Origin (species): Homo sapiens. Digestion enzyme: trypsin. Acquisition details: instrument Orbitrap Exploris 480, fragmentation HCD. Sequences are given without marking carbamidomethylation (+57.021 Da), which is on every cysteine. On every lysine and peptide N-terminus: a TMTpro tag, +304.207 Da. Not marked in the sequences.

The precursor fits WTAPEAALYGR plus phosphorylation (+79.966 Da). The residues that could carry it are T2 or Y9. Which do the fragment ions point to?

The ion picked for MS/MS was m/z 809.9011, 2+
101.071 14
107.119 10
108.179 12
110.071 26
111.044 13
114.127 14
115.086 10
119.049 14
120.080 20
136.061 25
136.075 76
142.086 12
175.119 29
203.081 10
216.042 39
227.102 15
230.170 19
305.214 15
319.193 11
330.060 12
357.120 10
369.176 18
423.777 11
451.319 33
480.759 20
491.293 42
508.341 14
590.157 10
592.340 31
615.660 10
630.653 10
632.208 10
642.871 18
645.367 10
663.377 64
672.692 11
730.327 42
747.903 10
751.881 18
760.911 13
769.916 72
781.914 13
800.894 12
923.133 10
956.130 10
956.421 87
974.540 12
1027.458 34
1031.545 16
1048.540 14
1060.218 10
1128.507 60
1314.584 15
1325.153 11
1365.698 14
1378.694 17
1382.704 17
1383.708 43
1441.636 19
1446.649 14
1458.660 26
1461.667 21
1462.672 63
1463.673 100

Agreement with b3 at 663.377, y6 at 730.327 and y8 at 956.421 is found for Y9 but not for T2. The modification is on Y9: WTAPEAALY[Phospho]GR.

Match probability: 98%
Fragment matches: 136.075 -> Y immonium, 175.119 -> y1, 216.042 -> Y(ph) immonium, 305.214 -> cleaved tag, 369.176 -> internal-APEA, 491.293 -> b1, 592.340 -> b2, 645.367 -> b3-H2O, 663.377 -> b3, 730.327 -> y6, 760.911 -> prec-H3PO4++, 800.894 -> prec-H2O++, 956.421 -> y8, 1027.458 -> y9, 1031.545 -> b7, 1128.507 -> y10